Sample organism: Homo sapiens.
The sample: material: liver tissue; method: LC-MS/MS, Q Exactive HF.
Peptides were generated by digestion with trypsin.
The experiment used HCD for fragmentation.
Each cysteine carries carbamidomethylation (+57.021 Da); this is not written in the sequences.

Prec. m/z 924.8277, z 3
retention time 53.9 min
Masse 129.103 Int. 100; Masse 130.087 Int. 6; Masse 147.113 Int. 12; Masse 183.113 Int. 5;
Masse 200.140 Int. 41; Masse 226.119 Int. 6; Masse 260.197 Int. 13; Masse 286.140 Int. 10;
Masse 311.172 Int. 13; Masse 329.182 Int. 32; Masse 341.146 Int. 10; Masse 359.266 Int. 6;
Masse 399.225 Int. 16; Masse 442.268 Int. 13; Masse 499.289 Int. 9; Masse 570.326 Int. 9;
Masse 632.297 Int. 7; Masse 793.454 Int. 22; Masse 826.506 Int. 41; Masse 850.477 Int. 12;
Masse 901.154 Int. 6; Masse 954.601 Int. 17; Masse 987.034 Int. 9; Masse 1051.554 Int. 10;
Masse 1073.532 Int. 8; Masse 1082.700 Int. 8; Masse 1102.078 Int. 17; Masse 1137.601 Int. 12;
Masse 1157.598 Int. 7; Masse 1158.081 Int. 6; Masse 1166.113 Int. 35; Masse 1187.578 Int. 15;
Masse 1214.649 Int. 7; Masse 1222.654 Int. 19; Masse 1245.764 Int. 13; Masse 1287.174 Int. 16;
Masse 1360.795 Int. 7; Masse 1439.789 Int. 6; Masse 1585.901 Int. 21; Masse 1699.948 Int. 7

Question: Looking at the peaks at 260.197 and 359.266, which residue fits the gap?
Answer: The interval measures 99.069 and matches valine (V), residue mass 99.068.

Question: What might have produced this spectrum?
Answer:
* AKELGATECINPQDYKKPIQEVLK	high, 99%

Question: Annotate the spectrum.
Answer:
y1-H2O	129.103
y1-NH3	130.087
y1	147.113
b2-NH3	183.113
b2	200.140
int. PQ	226.119
y2	260.197
b3-H2O	311.172
b3	329.182
int. PQD	341.146
y3	359.266
b4	442.268
b5	499.289
b6	570.326
y13++	793.454
y7	826.506
y14++	850.477
y23+++	901.154
y8	954.601
y16++	987.034
y17++	1051.554
b10	1073.532
y9	1082.700
y18++	1102.078
y19++	1137.601
y20-NH3++	1157.598
y20++	1166.113
b11	1187.578
y21++	1222.654
y10	1245.764
y22++	1287.174
y11	1360.795
y13	1585.901
y14	1699.948